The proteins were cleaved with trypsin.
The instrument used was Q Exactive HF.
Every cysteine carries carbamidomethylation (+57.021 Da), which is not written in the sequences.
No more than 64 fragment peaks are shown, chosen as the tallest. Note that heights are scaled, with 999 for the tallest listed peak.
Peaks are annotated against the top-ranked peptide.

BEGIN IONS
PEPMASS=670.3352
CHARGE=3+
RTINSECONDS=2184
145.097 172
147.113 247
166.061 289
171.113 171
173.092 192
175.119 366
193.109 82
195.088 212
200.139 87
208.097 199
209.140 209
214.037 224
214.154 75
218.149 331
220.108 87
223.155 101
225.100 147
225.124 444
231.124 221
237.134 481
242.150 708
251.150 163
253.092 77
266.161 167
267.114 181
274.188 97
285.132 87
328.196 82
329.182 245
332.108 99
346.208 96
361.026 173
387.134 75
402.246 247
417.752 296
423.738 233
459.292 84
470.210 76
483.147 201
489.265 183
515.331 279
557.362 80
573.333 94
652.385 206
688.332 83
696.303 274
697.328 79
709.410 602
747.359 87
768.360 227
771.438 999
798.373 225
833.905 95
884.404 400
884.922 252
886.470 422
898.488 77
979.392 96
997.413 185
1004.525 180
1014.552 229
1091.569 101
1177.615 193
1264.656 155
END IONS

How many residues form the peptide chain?
Peptide length = 18 residues.

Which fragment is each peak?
[(147.11, "y(1) +K"), (218.15, "y(2) +A"), (346.21, "y(3) +Q"), (459.29, "y(4) +L"), (573.33, "y(5) +N"), (771.44, "y(7) +PT"), (886.47, "y(8) +D"), (1014.55, "y(9) +K"), (1177.62, "y(10) +Y"), (1264.66, "y(11) +S"), (798.37, "y(14)++ +SDE"), (833.91, "y(15)++ +A"), (242.15, "b(2) +LQ"), (200.14, "y(2)-H2O"), (328.20, "y(3)-H2O"), (329.18, "y(3)-NH3"), (225.12, "b(2)-NH3"), (214.15, "a(2)"), (332.11, "internal-SDE")]

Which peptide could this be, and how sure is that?
LQTASDESYKDPTNLQAK
Certainty: 0.99
Close rivals: none close

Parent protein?
Spectrin alpha chain (DPMN_193545, A0A9D4BBQ2), residues 67 to 84.

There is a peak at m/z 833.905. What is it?
The ion at m/z 833.905 is y(15)++, corresponding to the last 15 residues (ASDESYKDPTNLQAK), charge 2+.